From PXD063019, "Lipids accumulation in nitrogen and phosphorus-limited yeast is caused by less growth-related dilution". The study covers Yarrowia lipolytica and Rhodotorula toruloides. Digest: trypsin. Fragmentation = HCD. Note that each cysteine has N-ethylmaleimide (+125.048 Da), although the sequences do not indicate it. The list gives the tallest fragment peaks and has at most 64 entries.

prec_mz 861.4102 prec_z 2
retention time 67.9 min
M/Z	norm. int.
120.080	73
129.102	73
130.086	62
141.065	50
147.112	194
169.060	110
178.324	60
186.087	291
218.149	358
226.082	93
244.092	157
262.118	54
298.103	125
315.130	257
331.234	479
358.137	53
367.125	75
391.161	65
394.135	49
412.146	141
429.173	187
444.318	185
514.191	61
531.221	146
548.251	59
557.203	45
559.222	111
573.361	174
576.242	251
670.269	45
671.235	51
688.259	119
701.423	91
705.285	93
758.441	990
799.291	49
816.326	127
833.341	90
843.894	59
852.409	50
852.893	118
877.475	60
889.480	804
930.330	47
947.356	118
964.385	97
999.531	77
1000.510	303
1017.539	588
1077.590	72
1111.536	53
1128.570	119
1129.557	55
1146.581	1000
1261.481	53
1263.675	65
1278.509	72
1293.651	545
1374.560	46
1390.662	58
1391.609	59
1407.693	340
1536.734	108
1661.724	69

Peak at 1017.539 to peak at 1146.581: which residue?
Here the gap is 129.042, a match for glutamate (E) with its residue mass of 129.043.

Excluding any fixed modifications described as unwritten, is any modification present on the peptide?
No modifications to list.

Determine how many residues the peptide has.
The peptide has 15 residues.

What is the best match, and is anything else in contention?
ANENFEQMGQEILAK [confident, 99%]

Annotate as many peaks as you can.
| m/z | ion |
|---|---|
| 1146.58 | y10 |
| 758.44 | y7 |
| 889.48 | y8 |
| 1017.54 | y9 |
| 1293.65 | y11 |
| 331.23 | y3 |
| 218.15 | y2 |
| 1407.69 | y12 |
| 1000.51 | y9-NH3 |
| 186.09 | b2 |
| 315.13 | b3 |
| 576.24 | b5 |
| 147.11 | y1 |
| 429.17 | b4 |
| 444.32 | y4 |
| 573.36 | y5 |
| 244.09 | internal NE |
| 412.15 | b4-NH3 |
| 298.10 | b3-NH3 |
| 688.26 | b6-NH3 |
| 1128.57 | y10-H2O |
| 852.89 | prec-NH3^2+ |
| 947.36 | b8-NH3 |
| 169.06 | b2-NH3 |
| 1536.73 | y13 |
| 964.39 | b8 |
| 705.29 | b6 |
| 226.08 | internal NE-H2O |
| 701.42 | y6 |
| 833.34 | b7 |
| 999.53 | y9-H2O |
| 120.08 | immonium F |
| 129.10 | y1-H2O |
| 1278.51 | b11 |
| 391.16 | internal ENF |
| 130.09 | y1-NH3 |
| 1390.66 | y12-NH3 |
| 1129.56 | y10-NH3 |
| 262.12 | internal NF |
| 1261.48 | b11-NH3 |
| 358.14 | internal NEN |
| 852.41 | prec-H2O^2+ |
| 1374.56 | b12-NH3 |

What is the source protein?
RHTO0S03e10242g1_1 (RHTO0S_03e10242g, A0A061AT46, Rhodotorula toruloides), residues 917 to 931; it is shared, with other genes numbering 2.

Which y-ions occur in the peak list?
y1, y2, y3, y4, y5, y6, y7, y8, y9, y10, y11, y12 and y13.